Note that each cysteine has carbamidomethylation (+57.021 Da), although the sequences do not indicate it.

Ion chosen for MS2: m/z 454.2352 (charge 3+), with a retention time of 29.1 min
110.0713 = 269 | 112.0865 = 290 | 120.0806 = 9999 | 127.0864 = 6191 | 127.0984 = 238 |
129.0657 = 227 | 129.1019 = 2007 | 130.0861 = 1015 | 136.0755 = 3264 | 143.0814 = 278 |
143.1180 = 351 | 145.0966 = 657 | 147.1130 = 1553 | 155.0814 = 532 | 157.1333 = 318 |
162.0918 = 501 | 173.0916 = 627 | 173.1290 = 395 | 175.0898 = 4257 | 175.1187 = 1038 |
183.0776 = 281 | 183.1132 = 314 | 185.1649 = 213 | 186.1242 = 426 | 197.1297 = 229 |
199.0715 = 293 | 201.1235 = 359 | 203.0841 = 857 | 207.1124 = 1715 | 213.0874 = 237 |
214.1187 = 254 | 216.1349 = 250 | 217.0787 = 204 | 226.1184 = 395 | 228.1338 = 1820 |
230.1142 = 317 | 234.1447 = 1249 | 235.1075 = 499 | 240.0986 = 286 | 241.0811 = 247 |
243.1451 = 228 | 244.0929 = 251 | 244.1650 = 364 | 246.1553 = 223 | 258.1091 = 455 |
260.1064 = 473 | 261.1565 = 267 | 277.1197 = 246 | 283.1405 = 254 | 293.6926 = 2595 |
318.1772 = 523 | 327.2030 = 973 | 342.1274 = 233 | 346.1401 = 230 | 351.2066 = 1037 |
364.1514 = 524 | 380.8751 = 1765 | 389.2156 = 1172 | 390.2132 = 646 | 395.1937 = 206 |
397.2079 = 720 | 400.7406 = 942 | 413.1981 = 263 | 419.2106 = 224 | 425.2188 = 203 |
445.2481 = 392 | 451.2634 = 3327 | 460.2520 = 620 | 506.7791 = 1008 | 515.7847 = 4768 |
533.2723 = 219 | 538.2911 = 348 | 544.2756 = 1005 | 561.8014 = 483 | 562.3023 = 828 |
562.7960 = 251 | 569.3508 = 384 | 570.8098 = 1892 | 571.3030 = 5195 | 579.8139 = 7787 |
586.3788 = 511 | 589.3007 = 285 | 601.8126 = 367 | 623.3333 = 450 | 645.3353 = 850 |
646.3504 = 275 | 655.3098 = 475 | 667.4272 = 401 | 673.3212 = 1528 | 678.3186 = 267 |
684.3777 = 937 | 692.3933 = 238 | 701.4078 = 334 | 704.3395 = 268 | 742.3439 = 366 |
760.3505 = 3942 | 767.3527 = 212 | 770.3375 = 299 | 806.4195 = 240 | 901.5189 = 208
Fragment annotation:
112.0865	imm R-NH3
175.0898	a2
175.1187	y1
203.0841	b2
246.1553	y2
293.6926	y5^2
351.2066	y6^2
400.7406	y7^2
451.2634	y8^2
506.7791	y9-H2O^2
515.7847	y9^2
569.3508	y5-NH3
570.8098	y10-H2O^2
571.3030	y10-NH3^2
579.8139	y10^2
586.3788	y5
645.3353	y11^2
684.3777	y6-NH3
701.4078	y6
901.5189	y8
Ranked matches:
* AMQETVDALRAR	90%
Mods: none
Molecular formula: C55H97N19O19S
Explained intensity: 38%
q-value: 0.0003
Taxon: Mus musculus
Stretches of unproven order: A8-R10
Probable co-eluting peptide: FSEFYSK, charge 2, m/z 454.21; its peaks: y1 147.1130, y2 234.1447, b2 235.1075, b3 364.1514, y3 397.2079, y4 544.2756, y5 673.3212, y6 760.3505

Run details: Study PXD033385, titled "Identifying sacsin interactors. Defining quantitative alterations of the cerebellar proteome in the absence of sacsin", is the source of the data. Organisms in this study: Homo sapiens and Mus musculus. Conditions of this sample: strain: C57BL/6; material: cerebellum; genotype: wild type; extract: whole tissue lysate (8 M urea); method: Orbitrap Exploris 480. The enzyme used for digestion was trypsin. Fragmentation used: HCD.